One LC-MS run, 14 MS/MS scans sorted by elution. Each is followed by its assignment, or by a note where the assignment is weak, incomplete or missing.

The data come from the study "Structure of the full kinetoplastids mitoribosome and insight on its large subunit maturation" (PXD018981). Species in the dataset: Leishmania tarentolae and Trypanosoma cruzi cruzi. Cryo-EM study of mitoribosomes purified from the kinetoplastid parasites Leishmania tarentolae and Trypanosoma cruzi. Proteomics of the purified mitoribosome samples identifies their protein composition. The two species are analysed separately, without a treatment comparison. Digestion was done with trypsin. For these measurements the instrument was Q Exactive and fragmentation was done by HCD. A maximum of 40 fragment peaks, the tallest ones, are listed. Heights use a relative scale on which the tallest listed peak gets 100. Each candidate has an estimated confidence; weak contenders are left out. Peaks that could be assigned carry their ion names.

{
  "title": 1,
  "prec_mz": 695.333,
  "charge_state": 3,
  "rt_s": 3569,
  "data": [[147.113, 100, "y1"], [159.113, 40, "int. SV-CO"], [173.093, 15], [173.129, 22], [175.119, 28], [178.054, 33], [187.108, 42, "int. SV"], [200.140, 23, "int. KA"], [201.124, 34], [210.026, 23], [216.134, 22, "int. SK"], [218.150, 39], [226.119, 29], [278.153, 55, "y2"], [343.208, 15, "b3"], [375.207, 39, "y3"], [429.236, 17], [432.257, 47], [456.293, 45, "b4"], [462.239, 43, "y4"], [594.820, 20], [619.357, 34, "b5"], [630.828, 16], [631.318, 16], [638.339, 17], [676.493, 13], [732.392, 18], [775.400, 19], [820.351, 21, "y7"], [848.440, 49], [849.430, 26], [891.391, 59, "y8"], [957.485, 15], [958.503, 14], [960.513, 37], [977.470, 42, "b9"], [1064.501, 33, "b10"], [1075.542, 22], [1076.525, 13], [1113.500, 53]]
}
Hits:
#1 RSVLYGGDESKADQDSPMK as its M+1 isotope (prob. 0.99)
PTMs: none
Molecular formula: C86H139N25O33S
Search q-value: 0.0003
Residues whose order the peaks leave open: R1-V3, G6-E9, D13-D15

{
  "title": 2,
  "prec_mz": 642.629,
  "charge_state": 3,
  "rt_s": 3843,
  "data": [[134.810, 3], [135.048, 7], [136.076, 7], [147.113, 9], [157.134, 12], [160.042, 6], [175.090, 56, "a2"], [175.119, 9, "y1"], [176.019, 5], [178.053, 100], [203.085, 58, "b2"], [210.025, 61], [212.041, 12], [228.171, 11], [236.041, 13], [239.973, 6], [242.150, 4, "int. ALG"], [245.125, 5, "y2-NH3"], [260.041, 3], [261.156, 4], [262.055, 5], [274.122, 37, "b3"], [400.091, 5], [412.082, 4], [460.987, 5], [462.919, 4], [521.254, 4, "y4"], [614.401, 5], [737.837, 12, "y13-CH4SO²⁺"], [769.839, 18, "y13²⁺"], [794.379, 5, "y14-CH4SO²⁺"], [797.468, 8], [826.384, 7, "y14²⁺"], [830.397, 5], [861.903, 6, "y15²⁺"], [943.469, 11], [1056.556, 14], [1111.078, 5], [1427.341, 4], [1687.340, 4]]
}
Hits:
#1 AMALGPSRTM[Oxidation]ENEMQSR as its M+1 isotope (prob. 0.85)
PTMs: oxidation on M10
Molecular formula: C75H129N25O28S3
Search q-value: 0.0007
Residues whose order the peaks leave open: A1-M2, G5-E13, M14-S16

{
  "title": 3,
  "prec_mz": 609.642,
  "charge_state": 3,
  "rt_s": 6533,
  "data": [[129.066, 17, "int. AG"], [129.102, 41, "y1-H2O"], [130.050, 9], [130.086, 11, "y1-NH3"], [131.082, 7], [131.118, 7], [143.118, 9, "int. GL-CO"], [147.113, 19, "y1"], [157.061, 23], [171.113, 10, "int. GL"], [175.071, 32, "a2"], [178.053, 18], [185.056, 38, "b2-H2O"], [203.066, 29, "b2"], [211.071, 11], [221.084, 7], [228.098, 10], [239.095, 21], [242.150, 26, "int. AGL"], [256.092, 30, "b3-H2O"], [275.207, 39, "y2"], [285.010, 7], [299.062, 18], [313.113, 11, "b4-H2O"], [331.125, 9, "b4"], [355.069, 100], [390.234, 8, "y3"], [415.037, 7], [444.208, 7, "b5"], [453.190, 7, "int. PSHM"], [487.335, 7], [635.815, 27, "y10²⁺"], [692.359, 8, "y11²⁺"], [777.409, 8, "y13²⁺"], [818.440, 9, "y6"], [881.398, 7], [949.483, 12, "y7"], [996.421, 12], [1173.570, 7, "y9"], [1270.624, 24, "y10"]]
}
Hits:
#1 N[Deamidated]SAGLLPSHMWEIDKK (prob. 0.98)
PTMs: deamidation on N1
Molecular formula: C81H127N21O25S
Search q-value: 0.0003
Residues whose order the peaks leave open: N1-S2, S8-H9, W11-I13

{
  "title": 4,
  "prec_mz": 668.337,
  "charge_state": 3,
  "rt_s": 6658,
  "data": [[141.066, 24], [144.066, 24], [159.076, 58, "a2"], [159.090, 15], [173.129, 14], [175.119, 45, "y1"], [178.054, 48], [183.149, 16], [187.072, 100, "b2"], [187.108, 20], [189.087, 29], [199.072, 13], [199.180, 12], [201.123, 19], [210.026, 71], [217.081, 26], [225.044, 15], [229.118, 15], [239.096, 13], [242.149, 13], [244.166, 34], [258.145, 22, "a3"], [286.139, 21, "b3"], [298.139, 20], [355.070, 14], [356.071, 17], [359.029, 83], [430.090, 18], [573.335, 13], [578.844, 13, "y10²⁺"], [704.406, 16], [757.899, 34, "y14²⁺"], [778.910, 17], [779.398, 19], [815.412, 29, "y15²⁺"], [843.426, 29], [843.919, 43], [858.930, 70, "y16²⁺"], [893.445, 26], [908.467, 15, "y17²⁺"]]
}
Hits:
#1 GEVSDGGEDAILSEALQRR as its M+1 isotope (prob. 0.90)
PTMs: none
Molecular formula: C81H136N26O33
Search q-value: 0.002
Residues whose order the peaks leave open: G1-E2, G6-D9, A10-R18

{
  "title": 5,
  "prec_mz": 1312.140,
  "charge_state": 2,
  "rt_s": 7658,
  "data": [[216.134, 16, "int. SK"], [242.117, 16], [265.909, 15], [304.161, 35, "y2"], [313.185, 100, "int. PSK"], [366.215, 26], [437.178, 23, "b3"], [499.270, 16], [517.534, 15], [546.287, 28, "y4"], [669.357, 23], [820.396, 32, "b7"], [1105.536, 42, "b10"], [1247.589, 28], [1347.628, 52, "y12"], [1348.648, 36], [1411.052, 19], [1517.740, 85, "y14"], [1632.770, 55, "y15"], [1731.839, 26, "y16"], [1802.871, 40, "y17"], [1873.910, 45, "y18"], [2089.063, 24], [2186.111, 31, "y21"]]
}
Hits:
#1 SYWPSKAAVDGITGEESNALLEER as its M+1 isotope (prob. 0.90)
PTMs: none
Molecular formula: C114H176N30O41
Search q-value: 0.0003
Residues whose order the peaks leave open: S1-W3, P4-K6, G11-I12, T13-L20, L21-E22, E23-R24

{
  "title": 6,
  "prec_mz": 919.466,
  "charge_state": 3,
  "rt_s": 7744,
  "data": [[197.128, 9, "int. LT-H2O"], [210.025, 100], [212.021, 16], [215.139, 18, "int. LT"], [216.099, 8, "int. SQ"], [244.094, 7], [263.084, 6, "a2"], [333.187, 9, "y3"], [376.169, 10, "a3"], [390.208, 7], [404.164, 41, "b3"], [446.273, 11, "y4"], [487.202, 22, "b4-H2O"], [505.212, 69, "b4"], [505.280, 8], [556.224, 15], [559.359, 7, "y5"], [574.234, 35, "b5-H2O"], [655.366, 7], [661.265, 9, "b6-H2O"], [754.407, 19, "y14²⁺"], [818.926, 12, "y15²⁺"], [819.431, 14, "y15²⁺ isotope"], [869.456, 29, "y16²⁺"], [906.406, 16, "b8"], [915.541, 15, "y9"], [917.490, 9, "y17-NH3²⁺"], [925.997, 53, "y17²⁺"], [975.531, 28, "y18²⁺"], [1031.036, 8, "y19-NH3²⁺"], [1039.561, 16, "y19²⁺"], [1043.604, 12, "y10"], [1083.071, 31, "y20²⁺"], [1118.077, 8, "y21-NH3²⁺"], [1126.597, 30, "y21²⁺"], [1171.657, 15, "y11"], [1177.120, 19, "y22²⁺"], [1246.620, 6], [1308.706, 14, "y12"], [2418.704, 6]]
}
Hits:
#1 C[Pyro-carbamidomethyl]FLTSSQVLTEAQHQQGGNKLLSAR (prob. 0.70)

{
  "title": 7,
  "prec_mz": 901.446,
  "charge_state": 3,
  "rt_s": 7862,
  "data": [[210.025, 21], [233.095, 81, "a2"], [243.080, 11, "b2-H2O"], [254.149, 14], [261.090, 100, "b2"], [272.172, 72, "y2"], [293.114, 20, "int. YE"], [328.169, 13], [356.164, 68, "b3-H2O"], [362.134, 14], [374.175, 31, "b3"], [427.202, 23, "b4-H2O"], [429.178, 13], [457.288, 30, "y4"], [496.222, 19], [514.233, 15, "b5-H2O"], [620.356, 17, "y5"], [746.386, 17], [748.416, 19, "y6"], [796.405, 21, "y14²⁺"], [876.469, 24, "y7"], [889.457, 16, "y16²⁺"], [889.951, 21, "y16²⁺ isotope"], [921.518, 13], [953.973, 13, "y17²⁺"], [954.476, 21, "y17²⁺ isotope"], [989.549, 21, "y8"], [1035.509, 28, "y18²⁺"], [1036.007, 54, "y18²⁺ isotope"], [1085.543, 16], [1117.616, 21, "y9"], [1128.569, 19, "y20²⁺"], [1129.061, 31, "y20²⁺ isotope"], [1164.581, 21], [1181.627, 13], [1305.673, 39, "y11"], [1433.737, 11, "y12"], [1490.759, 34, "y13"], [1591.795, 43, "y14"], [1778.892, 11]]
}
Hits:
#1 EMLASVYESVTGQGMQLQQYGKPR as its M+2 isotope (prob. 0.99)
PTMs: none
Molecular formula: C116H186N32O38S2
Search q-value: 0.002
Residues whose order the peaks leave open: E1-M2, S5-V6, S9-V10, G14-M15, G21-K22, P23-R24

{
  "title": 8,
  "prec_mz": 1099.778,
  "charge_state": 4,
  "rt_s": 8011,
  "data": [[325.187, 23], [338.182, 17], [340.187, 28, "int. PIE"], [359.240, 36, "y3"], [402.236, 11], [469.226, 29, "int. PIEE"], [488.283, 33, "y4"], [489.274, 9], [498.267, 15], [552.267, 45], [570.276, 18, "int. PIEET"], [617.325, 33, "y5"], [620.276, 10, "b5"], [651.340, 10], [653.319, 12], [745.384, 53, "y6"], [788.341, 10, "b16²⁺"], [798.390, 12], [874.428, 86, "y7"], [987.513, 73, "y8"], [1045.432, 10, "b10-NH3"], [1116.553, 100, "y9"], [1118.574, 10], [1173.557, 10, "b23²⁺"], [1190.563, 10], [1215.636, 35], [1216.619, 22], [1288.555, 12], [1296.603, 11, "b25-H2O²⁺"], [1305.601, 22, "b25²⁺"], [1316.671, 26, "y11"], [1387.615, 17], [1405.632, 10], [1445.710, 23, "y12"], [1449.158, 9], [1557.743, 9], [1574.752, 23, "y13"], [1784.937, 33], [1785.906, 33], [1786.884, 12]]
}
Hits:
#1 QQPHEGQGAEGDAVNGNKVAQVMYTPIEETVELEQEEALR as its M+2 isotope (prob. 0.85)
PTMs: none
Molecular formula: C185H293N53O69S
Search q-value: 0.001
Residues whose order the peaks leave open: Q1-E5, G6-G16, N17-M23, Y24-T25, P26-I27, T30-V31, A38-R40

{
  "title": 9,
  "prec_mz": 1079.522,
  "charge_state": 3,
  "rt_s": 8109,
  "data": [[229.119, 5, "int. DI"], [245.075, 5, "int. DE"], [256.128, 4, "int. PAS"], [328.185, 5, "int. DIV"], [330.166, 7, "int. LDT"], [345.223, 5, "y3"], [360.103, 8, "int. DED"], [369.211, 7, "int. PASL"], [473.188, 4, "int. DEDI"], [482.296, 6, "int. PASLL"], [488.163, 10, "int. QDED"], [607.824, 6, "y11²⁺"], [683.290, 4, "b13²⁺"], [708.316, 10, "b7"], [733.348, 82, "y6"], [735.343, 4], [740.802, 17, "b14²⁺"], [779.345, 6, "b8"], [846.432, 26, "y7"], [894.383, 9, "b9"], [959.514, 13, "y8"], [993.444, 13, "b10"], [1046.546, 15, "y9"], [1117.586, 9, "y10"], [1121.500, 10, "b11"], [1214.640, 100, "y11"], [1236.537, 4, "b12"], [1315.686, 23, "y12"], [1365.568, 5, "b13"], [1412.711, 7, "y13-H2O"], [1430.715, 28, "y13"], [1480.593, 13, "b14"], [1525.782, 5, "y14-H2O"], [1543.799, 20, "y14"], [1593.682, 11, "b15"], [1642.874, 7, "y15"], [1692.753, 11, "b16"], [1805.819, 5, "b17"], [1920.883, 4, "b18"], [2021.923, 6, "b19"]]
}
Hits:
#1 GPMGEHVADVQDEDIVLDTPASLLPC[Carbamidomethyl]MAVR as its M+1 isotope (prob. 0.99)
PTMs: carbamidomethylation on C26
Molecular formula: C137H223N37O47S3
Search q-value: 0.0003
Residues whose order the peaks leave open: G1-V7, P25-M27, A28-R30

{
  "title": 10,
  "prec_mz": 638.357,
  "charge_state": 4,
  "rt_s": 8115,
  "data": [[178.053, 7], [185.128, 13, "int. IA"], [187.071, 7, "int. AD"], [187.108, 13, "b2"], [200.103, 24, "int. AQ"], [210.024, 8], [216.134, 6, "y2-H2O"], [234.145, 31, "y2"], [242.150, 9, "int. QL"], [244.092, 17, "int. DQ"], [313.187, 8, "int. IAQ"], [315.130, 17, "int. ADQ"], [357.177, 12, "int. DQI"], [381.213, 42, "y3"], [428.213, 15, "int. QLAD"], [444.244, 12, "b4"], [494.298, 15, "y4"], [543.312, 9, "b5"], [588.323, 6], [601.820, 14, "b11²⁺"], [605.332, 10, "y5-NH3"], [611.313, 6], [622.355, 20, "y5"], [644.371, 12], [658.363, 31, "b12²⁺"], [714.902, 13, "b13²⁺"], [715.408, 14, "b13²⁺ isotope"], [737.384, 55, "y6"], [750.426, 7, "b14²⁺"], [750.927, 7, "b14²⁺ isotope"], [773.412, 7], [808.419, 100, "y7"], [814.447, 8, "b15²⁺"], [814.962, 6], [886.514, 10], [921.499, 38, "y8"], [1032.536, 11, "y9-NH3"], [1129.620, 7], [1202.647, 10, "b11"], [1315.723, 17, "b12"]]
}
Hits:
#1 SVKEVTSSRDLIIAQLADQIFSK as its M+2 isotope (prob. 0.99)
PTMs: none
Molecular formula: C112H190N30O37
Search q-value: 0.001
Residues whose order the peaks leave open: S1-V2, K3-E4, T6-L11, S22-K23

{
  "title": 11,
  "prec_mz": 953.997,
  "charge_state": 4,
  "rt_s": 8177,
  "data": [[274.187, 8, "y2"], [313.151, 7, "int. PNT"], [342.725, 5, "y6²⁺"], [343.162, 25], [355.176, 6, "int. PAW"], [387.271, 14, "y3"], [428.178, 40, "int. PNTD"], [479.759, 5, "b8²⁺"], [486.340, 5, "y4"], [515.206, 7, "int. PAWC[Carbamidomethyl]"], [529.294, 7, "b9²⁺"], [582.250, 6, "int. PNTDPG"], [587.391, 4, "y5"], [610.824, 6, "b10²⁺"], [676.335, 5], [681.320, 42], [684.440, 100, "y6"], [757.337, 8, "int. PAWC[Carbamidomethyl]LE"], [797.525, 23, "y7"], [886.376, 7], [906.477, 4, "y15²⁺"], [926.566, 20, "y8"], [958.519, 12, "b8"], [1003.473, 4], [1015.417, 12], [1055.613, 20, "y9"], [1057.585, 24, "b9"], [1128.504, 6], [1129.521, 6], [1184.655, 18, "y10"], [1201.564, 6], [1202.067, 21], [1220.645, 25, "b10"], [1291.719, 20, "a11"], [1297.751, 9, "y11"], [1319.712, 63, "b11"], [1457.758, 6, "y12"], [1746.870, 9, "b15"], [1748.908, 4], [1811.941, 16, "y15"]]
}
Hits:
#1 TYNIRPNVVYVPNTDPGVPAWC[Carbamidomethyl]LEEELPTVIVR as its M+2 isotope (prob. 0.98)
PTMs: carbamidomethylation on C22
Molecular formula: C173H268N44O51S
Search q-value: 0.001
Residues whose order the peaks leave open: T1-V8, P12-D15, P16-V18, P19-W21, V32-R33

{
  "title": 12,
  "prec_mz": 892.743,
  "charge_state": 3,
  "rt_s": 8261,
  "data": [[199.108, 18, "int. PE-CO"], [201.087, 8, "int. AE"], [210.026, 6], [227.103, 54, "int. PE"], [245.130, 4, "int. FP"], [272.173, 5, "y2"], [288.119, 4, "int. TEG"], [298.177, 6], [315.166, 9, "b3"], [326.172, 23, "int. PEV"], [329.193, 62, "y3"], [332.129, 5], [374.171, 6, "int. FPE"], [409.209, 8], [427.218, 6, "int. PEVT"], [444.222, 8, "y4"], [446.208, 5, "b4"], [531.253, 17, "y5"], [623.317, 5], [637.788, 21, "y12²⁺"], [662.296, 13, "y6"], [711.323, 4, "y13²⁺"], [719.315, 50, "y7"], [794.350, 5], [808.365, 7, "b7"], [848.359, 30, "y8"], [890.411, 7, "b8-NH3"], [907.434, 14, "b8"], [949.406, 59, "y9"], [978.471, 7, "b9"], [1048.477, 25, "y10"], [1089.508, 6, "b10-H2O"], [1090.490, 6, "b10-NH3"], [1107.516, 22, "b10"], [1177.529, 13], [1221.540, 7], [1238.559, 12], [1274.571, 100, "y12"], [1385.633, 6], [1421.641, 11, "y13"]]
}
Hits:
#1 LSNMSFQVAEM[Oxidation]FPEVTEGMSDGPR as its M+1 isotope (prob. 0.90)
PTMs: oxidation on M11
Molecular formula: C113H175N29O40S3
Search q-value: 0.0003
Residues whose order the peaks leave open: L1-N3, S5-Q7, P13-E14, P23-R24

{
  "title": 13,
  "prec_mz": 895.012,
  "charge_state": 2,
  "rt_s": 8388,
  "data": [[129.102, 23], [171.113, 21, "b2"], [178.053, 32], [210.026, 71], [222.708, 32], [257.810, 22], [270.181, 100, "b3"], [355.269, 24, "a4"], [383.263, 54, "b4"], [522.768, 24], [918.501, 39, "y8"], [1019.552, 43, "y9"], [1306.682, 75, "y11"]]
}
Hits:
#1 GLVLVTWTPSDALFLR as its M+1 isotope (prob. 0.90)
PTMs: none
Molecular formula: C85H134N20O22
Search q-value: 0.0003
Residues whose order the peaks leave open: G1-L2, T6-W7, P9-R16

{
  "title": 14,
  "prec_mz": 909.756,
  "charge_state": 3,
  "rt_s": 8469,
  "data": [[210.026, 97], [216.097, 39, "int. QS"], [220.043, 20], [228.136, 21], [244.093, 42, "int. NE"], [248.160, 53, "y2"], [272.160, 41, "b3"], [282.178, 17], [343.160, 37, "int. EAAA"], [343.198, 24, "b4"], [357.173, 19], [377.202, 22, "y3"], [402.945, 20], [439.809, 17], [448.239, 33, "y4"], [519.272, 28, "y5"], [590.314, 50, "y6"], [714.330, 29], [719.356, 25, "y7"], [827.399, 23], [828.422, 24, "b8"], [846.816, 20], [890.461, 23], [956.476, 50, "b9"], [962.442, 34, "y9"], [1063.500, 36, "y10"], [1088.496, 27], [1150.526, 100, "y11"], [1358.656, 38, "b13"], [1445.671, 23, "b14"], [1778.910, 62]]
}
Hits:
#1 TAVAEERAQSSLDSMSTNEEAAAETK as its M+1 isotope (prob. 0.99)
PTMs: none
Molecular formula: C108H180N32O48S
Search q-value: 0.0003
Residues whose order the peaks leave open: T1-V3, E5-A8, S10-D13, N18-E19, T25-K26